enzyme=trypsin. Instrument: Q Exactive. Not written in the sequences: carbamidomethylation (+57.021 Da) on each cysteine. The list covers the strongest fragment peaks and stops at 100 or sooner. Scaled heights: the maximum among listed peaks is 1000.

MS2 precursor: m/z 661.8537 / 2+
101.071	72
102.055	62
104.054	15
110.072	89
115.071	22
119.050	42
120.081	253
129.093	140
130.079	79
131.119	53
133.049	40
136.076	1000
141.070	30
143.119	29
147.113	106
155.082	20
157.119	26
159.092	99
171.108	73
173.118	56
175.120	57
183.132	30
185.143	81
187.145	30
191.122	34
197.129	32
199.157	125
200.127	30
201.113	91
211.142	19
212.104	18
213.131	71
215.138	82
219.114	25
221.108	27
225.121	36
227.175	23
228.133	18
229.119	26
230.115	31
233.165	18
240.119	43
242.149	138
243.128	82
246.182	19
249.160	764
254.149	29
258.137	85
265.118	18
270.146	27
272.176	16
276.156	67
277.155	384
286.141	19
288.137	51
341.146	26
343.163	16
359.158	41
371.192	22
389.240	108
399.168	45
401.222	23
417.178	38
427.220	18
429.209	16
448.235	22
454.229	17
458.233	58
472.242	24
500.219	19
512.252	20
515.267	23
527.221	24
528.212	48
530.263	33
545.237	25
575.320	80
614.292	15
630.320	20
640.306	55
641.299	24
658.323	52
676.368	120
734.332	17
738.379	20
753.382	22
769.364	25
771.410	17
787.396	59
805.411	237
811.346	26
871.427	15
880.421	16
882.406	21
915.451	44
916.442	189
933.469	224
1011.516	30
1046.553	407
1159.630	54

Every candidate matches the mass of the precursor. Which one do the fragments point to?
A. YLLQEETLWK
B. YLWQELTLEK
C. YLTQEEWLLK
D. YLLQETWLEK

Option D. Matched b and y ions stand at 7 for A, 6 for B, 4 for C and 10 for D.

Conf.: 99%
Peaks accounted for: 101.071 (imm. Q); 102.055 (imm. E); 136.076 (imm. Y); 147.113 (y1); 159.092 (imm. W); 227.175 (internal-LL); 242.149 (internal-LQ); 249.160 (a2); 276.156 (y2); 277.155 (b2); 288.137 (internal-TW); 341.146 (internal-QET-H2O); 359.158 (internal-QET); 371.192 (internal-LQE); 389.240 (y3); 399.168 (internal-ETW-H2O); 401.222 (internal-TWL); 417.178 (internal-ETW); 458.233 (y7-H2O++); 472.242 (internal-LQET); 515.267 (y8-NH3++); 530.263 (internal-ETWL); 545.237 (internal-QETW); 575.320 (y4); 630.320 (b5-NH3); 676.368 (y5); 787.396 (y6-H2O); 805.411 (y6); 915.451 (y7-H2O); 933.469 (y7); 1046.553 (y8); 1159.630 (y9)